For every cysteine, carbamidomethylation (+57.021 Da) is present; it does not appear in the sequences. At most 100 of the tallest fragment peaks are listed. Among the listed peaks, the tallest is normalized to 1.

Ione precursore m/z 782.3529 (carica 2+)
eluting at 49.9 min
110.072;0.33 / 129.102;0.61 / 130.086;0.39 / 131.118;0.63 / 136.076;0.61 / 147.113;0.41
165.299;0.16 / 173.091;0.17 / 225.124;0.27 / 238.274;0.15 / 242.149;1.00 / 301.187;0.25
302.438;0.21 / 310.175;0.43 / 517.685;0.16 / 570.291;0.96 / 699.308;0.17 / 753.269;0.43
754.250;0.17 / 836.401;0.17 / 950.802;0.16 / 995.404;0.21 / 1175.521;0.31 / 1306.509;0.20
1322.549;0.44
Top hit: IQYYCHEPYYK
How sure: confident
Other contenders: none in contention
Modified residues: only the fixed ones | Molecular formula: C74H98N16O20S | Error: +3.1 ppm | Intensity explained: 60% | Bond coverage: 4 of 10 | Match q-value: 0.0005 | Order not fixed by the main ion series: I1-Q2, Y3-E7, P8-Y9
Assigned peaks:
110.072: Imm-H
129.102: y1-H2O
130.086: y1-NH3
136.076: Imm-Y
147.113: y1
225.124: b2-NH3
242.149: b2
310.175: y2
570.291: y4
1322.549: y9

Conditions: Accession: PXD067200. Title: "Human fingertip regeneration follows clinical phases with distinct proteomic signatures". The material is from Homo sapiens. The sample: material: wound fluid; clinical group: fingertip amputation wound; treatment: silicone finger cap. The sample was digested using trypsin. The data come from Q Exactive HF.